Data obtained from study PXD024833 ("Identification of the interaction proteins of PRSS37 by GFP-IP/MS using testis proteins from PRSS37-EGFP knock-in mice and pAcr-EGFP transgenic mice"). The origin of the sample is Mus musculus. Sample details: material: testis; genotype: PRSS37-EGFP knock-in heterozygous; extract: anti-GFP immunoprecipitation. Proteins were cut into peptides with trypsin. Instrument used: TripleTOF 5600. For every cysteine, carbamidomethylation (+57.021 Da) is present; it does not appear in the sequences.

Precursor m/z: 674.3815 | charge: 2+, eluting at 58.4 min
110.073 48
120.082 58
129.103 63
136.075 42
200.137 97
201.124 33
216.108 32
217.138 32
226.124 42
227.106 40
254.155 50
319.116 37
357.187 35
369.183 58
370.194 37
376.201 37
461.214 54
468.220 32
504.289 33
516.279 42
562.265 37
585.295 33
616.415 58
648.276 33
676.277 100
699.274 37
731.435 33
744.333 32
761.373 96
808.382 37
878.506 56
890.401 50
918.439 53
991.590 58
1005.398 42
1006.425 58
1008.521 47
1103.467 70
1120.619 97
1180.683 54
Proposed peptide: NIELFDKLSLR
Reliability: 99%
Close rivals: n/a
Elemental formula: C61H102N16O18
Mass error: -5.5 ppm
Matched intensity: 23%
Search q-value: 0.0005
Order not fixed by the main ion series: N1-I2, K7-R11
Peak labels: 1120.619 is y9; 200.137 is a2; 991.590 is y8; 120.082 is F immonium; 616.415 is y5; 878.506 is y7; 731.435 is y6